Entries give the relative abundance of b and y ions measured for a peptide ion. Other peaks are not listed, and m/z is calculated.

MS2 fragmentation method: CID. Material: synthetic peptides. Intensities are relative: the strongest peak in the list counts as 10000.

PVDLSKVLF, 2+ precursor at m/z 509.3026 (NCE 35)
(166.086,1300) (y1)
(197.128,2200) (b2)
(279.170,2500) (y2)
(312.155,1899) (b3)
(320.687,100) (b6^2+)
(353.729,300) (y6^2+)
(378.239,400) (y3)
(411.242,400) (y7^2+)
(425.239,1700) (b4)
(426.763,4500) (b8^2+)
(460.776,900) (y8^2+)
(512.271,100) (b5)
(593.366,2800) (y5)
(640.366,1000) (b6)
(706.450,1801) (y6)
(739.435,3601) (b7)
(821.477,10000) (y7)
(852.519,3201) (b8)
(920.545,1000) (y8)

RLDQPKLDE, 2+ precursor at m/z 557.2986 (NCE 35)
(263.087,700) (y2)
(270.192,300) (b2)
(369.716,500) (b6^2+)
(376.171,500) (y3)
(385.219,4800) (b3)
(422.706,200) (y7^2+)
(426.259,4600) (b7^2+)
(479.248,300) (y8^2+)
(483.772,10000) (b8^2+)
(504.266,800) (y4)
(513.278,7002) (b4)
(601.319,2200) (y5)
(610.331,600) (b5)
(729.378,800) (y6)
(738.426,4600) (b6)
(844.405,200) (y7)
(851.510,800) (b7)
(957.489,100) (y8)

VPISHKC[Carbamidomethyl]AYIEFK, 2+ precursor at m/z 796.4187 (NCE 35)
(294.181,3691) (y2)
(310.213,357) (b3)
(331.703,119) (b6^2+)
(397.245,595) (b4)
(411.718,119) (b7^2+)
(423.224,1310) (y3)
(447.237,357) (b8^2+)
(465.723,357) (y7^2+)
(529.771,476) (y8^2+)
(534.303,1548) (b5)
(536.308,1548) (y4)
(585.310,476) (b10^2+)
(598.300,1548) (y9^2+)
(641.816,5479) (y10^2+)
(649.832,1666) (b11^2+)
(662.398,2620) (b6)
(698.358,1904) (y11^2+)
(699.371,2500) (y5)
(723.366,5596) (b12^2+)
(746.884,10000) (y12^2+)
(770.408,1548) (y6)
(822.429,357) (b7)
(893.466,1071) (b8)
(930.439,5000) (y7)
(1056.530,2142) (b9)
(1058.534,4167) (y8)
(1169.614,3215) (b10)
(1195.593,2856) (y9)
(1282.625,3452) (y10)
(1298.656,5713) (b11)
(1395.709,952) (y11)
(1445.725,714) (b12)
(1492.762,119) (y12)

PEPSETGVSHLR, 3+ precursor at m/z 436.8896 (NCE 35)
(227.103,1400) (b2)
(256.651,200) (y4^2+)
(334.696,100) (y6^2+)
(385.219,400) (y7^2+)
(425.262,400) (y3)
(493.257,100) (y9^2+)
(512.294,700) (y4)
(540.230,100) (b5)
(541.783,10000) (y10^2+)
(698.299,300) (b7)
(769.432,100) (y7)

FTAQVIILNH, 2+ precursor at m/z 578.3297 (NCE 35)
(249.123,1666) (b2)
(270.120,1666) (y2)
(383.204,5000) (y3)
(448.219,2500) (b4)
(454.272,1666) (y8^2+)
(496.288,8335) (y4)
(504.795,1666) (y9^2+)
(547.287,5000) (b5)
(609.372,10000) (y5)
(660.372,3333) (b6)
(708.440,5000) (y6)
(773.456,2500) (b7)
(836.499,3333) (y7)
(886.540,1666) (b8)
(907.536,5835) (y8)
(1008.584,1666) (y9)

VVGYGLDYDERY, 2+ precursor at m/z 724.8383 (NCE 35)
(256.166,800) (b3)
(338.182,600) (y2)
(419.229,1000) (b4)
(467.225,2800) (y3)
(476.250,600) (b5)
(487.217,400) (y7^2+)
(515.727,300) (y8^2+)
(582.252,2300) (y4)
(589.334,2000) (b6)
(597.259,1700) (y9^2+)
(625.770,10000) (y10^2+)
(634.301,4900) (b11^2+)
(675.304,2900) (y11^2+)
(704.361,1700) (b7)
(745.315,3401) (y5)
(860.342,7300) (y6)
(867.425,1000) (b8)
(973.426,2500) (y7)
(982.452,1899) (b9)
(1030.448,10000) (y8)
(1111.494,400) (b10)
(1193.511,1500) (y9)
(1250.532,8799) (y10)
(1267.595,100) (b11)
(1349.601,100) (y11)

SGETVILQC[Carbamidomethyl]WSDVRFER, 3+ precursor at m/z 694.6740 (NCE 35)
(274.103,300) (b3)
(353.703,400) (y5^2+)
(375.151,300) (b4)
(411.217,400) (y6^2+)
(454.733,300) (y7^2+)
(474.219,800) (b5)
(547.773,400) (y8^2+)
(587.304,800) (b6)
(607.331,200) (y4)
(627.788,900) (y9^2+)
(706.399,200) (y5)
(748.359,4500) (y11^2+)
(804.901,10000) (y12^2+)
(816.396,200) (b14^2+)
(821.426,200) (y6)
(828.446,300) (b8)
(854.435,2300) (y13^2+)
(889.930,100) (b15^2+)
(904.959,2500) (y14^2+)
(954.451,100) (b16^2+)
(969.481,400) (y15^2+)
(988.477,100) (b9)
(997.991,200) (y16^2+)

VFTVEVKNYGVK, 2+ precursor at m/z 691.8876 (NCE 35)
(246.181,200) (y2)
(247.144,800) (b2)
(303.203,500) (y3)
(348.192,1200) (b3)
(402.237,300) (b7^2+)
(404.240,300) (y7^2+)
(447.260,400) (b4)
(459.258,900) (b8^2+)
(466.266,800) (y4)
(468.761,500) (y8^2+)
(518.295,2100) (y9^2+)
(568.819,10000) (y10^2+)
(576.303,1500) (b5)
(580.309,3000) (y5)
(618.835,500) (b11^2+)
(642.353,5298) (y11^2+)
(675.371,3301) (b6)
(708.404,3401) (y6)
(803.466,200) (b7)
(807.472,4399) (y7)
(917.509,400) (b8)
(936.515,6401) (y8)
(1035.583,2500) (y9)
(1080.572,500) (b9)
(1136.631,3000) (y10)
(1137.594,2500) (b10)
(1236.662,1300) (b11)

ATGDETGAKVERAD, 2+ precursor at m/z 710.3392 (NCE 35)
(345.140,700) (b4)
(361.183,2000) (y3)
(423.227,300) (y8^2+)
(474.183,3501) (b5)
(490.226,3899) (y4)
(530.251,1500) (b11^2+)
(538.273,4700) (y10^2+)
(575.231,600) (b6)
(589.294,6602) (y5)
(595.786,2300) (y11^2+)
(608.302,3799) (b12^2+)
(624.297,10000) (y12^2+)
(632.252,400) (b7)
(643.820,3701) (b13^2+)
(674.821,5000) (y13^2+)
(717.389,3201) (y6)
(788.426,2200) (y7)
(831.384,1300) (b9)
(845.448,7998) (y8)
(930.453,2200) (b10)
(946.495,6602) (y9)
(1059.495,1200) (b11)
(1075.538,1600) (y10)
(1190.565,300) (y11)
(1247.586,1500) (y12)

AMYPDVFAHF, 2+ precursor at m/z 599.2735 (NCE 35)
(203.085,700) (b2)
(303.145,200) (y2)
(366.148,2100) (b3)
(374.182,300) (y3)
(416.703,800) (y7^2+)
(463.201,400) (b4)
(498.235,10000) (y8^2+)
(516.734,3701) (b9^2+)
(521.251,1300) (y4)
(563.755,600) (y9^2+)
(578.228,600) (b5)
(620.319,300) (y5)
(677.296,600) (b6)
(735.346,400) (y6)
(824.365,400) (b7)
(832.399,8398) (y7)
(895.402,200) (b8)
(995.462,2300) (y8)
(1032.461,700) (b9)

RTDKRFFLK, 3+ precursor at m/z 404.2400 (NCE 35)
(129.582,515) (b2^2+)
(130.602,206) (y2^2+)
(147.113,309) (y1)
(329.193,412) (b5^2+)
(355.721,515) (y5^2+)
(373.183,10000) (b3)
(419.769,5669) (y6^2+)
(476.262,309) (b7^2+)
(532.804,3506) (b8^2+)
(710.435,515) (y5)

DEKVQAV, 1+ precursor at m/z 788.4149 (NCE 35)
(245.077,100) (b2)
(317.182,200) (y3)
(373.172,1500) (b3)
(416.250,400) (y4)
(472.240,7700) (b4)
(544.345,1700) (y5)
(600.299,5000) (b5)
(671.336,10000) (b6)
(673.388,3999) (y6)

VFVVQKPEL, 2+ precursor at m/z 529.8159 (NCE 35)
(247.144,5698) (b2)
(346.213,3799) (b3)
(357.213,200) (y6^2+)
(358.197,1700) (y3)
(399.747,100) (b7^2+)
(406.747,1500) (y7^2+)
(445.281,2000) (b4)
(464.269,5000) (b8^2+)
(480.282,800) (y8^2+)
(486.292,3000) (y4)
(573.340,1500) (b5)
(614.351,4299) (y5)
(701.434,700) (b6)
(713.419,6401) (y6)
(812.488,10000) (y7)
(927.530,500) (b8)
(959.556,200) (y8)

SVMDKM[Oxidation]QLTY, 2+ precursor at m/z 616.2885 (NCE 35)
(182.081,500) (y1)
(187.108,400) (b2)
(283.129,3501) (y2)
(318.148,300) (b3)
(396.213,400) (y3)
(418.686,300) (b7^2+)
(433.175,1000) (b4)
(457.718,200) (y7^2+)
(475.228,1000) (b8^2+)
(523.238,9399) (y8^2+)
(525.752,10000) (b9^2+)
(561.270,300) (b5)
(572.772,100) (y9^2+)
(671.307,300) (y5)
(708.305,300) (b6)
(799.402,600) (y6)
(836.364,1200) (b7)
(914.429,1600) (y7)
(949.448,5698) (b8)
(1045.469,2100) (y8)
(1050.496,1300) (b9)